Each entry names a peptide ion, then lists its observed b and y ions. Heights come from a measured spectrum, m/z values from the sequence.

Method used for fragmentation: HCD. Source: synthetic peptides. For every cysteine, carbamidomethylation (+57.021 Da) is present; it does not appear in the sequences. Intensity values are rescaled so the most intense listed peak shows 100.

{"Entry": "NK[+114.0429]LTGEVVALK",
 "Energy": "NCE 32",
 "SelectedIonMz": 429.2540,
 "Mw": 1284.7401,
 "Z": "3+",
 "mz": [430.302, 331.234, 147.113, 529.371, 357.188, 260.197, 715.435, 757.384, 470.272, 816.483, 658.413, 465.287, 856.452, 929.567, 628.341, 571.320, 265.189],
 "intensity": [100, 88, 66, 64, 61, 52, 49, 37, 34, 30, 14, 10, 10, 10, 9, 5, 4],
 "annotation": ["y4", "y3", "y1", "y5", "b2", "y2", "y7", "b6", "b3", "y8", "y6", "y9(2+)", "b7", "y9", "b5", "b4", "y5(2+)"]}

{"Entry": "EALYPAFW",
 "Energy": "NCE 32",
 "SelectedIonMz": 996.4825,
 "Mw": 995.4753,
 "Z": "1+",
 "mz": [352.166, 520.255, 314.171, 201.087, 205.097, 683.319, 477.234, 423.203, 645.324],
 "intensity": [100, 87, 51, 38, 28, 14, 5, 4, 3],
 "annotation": ["y2", "y4", "b3", "b2", "y1", "y5", "b4", "y3", "b6"]}

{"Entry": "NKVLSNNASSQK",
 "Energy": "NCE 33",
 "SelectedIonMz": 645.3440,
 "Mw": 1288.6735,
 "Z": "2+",
 "mz": [948.474, 1047.543, 342.214, 835.390, 243.145, 455.298, 588.323, 449.235, 748.358, 362.203, 147.113, 520.273, 634.315, 275.171, 542.330, 841.453, 1143.575, 656.373, 770.416, 928.485, 1015.517],
 "intensity": [100, 63, 60, 54, 51, 17, 14, 13, 13, 11, 8, 6, 6, 4, 2, 2, 2, 1, 1, 1, 1],
 "annotation": ["y9", "y10", "b3", "y8", "b2", "b4", "y11(2+)", "y4", "y7", "y3", "y1", "y5", "y6", "y2", "b5", "b8", "b11", "b6", "b7", "b9", "b10"]}

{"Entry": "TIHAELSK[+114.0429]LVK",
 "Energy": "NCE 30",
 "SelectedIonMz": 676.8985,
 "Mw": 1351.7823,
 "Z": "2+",
 "mz": [569.833, 1001.599, 352.198, 930.562, 147.113, 1138.658, 801.519, 215.139, 246.181, 626.375, 688.435, 423.235, 552.278, 665.362, 1107.616, 752.394, 994.532, 1206.684, 359.265, 497.769],
 "intensity": [100, 35, 21, 16, 12, 10, 8, 5, 5, 5, 5, 4, 4, 4, 4, 2, 2, 2, 1, 1],
 "annotation": ["y9(2+)", "y8", "b3", "y7", "y1", "y9", "y6", "b2", "y2", "y10(2+)", "y5", "b4", "b5", "b6", "b9", "b7", "b8", "b10", "y3", "b8(2+)"]}

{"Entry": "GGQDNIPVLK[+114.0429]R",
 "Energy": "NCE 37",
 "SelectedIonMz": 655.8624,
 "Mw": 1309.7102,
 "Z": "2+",
 "mz": [726.462, 175.119, 839.546, 953.589, 1068.616, 358.136, 530.341, 115.050, 243.109, 417.257, 585.263, 363.735, 472.179, 629.409],
 "intensity": [100, 9, 7, 7, 6, 5, 4, 3, 3, 3, 3, 2, 2, 2],
 "annotation": ["y5", "y1", "y6", "y7", "y8", "b4", "y3", "b2", "b3", "y2", "b6", "y5(2+)", "b5", "y4"]}

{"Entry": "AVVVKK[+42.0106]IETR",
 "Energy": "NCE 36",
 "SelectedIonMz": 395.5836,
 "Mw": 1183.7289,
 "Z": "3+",
 "mz": [688.399, 816.494, 276.167, 518.293, 175.119, 408.751, 171.113, 405.209, 915.562, 458.285, 270.181, 497.345],
 "intensity": [100, 78, 53, 47, 40, 34, 25, 16, 12, 8, 4, 4],
 "annotation": ["y5", "y6", "y2", "y4", "y1", "y6(2+)", "b2", "y3", "y7", "y7(2+)", "b3", "b5"]}

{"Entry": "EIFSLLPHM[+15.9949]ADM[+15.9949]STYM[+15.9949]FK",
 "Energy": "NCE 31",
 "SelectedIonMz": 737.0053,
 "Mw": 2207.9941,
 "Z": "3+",
 "mz": [753.807, 441.217, 243.134, 705.280, 810.349, 294.181, 983.941, 910.407, 1272.495, 147.113, 604.280, 792.360, 866.891, 939.395, 1125.459, 1054.422, 1506.606, 390.202, 477.234],
 "intensity": [100, 45, 36, 28, 20, 18, 15, 12, 10, 9, 9, 9, 9, 9, 8, 6, 6, 3, 3],
 "annotation": ["y12(2+)", "y3", "b2", "y11(2+)", "y13(2+)", "y2", "y16(2+)", "y15(2+)", "y10", "y1", "y4", "y6", "y14(2+)", "y7", "y9", "y8", "y12", "b3", "b4"]}

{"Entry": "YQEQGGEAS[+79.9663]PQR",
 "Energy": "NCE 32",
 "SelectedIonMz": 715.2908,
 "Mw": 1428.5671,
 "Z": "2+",
 "mz": [292.129, 881.351, 400.230, 421.172, 1138.453, 175.119, 824.330, 567.229, 638.266, 863.353],
 "intensity": [100, 69, 68, 38, 31, 23, 17, 14, 11, 9],
 "annotation": ["b2", "y8", "y3", "b3", "y10", "y1", "y7", "y4", "y5", "b8"]}

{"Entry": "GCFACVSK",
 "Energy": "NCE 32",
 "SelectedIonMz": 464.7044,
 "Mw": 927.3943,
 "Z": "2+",
 "mz": [711.349, 218.059, 564.281, 234.145, 493.244, 333.213, 147.113, 436.194, 365.128, 356.178],
 "intensity": [100, 71, 64, 45, 36, 26, 11, 6, 5, 3],
 "annotation": ["y6", "b2", "y5", "y2", "y4", "y3", "y1", "y7(2+)", "b3", "y6(2+)"]}

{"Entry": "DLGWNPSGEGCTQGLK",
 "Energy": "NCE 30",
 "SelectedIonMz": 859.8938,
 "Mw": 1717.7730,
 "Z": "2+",
 "mz": [1133.526, 567.266, 1247.568, 763.377, 286.140, 949.441, 586.262, 472.219, 1036.473, 229.118, 624.288, 317.218, 546.325, 147.113, 892.419, 445.277, 706.355, 260.197, 683.315],
 "intensity": [100, 26, 22, 18, 16, 16, 14, 12, 12, 10, 9, 8, 6, 5, 5, 4, 3, 2, 1],
 "annotation": ["y11", "y11(2+)", "y12", "y7", "b3", "y9", "b5", "b4", "y10", "b2", "y12(2+)", "y3", "y5", "y1", "y8", "y4", "y6", "y2", "b6"]}

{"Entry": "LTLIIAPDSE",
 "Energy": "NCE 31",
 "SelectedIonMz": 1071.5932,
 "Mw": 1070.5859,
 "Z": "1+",
 "mz": [447.172, 441.307, 328.223, 518.209, 215.139, 554.391, 235.092, 625.428, 350.119, 148.060, 631.293],
 "intensity": [100, 64, 47, 46, 14, 10, 7, 5, 4, 2, 2],
 "annotation": ["y4", "b4", "b3", "y5", "b2", "b5", "y2", "b6", "y3", "y1", "y6"]}

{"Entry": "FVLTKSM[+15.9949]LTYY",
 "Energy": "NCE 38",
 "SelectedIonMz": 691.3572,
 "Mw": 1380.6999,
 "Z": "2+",
 "mz": [247.144, 182.081, 345.145, 360.228, 461.276, 676.403, 823.438, 446.192, 1022.486, 1135.570, 589.371, 921.439, 1037.570, 519.289],
 "intensity": [100, 45, 44, 11, 10, 9, 9, 4, 4, 4, 3, 2, 2, 1],
 "annotation": ["b2", "y1", "y2", "b3", "b4", "b6", "b7", "y3", "y8", "y9", "b5", "y7", "b9", "b9(2+)"]}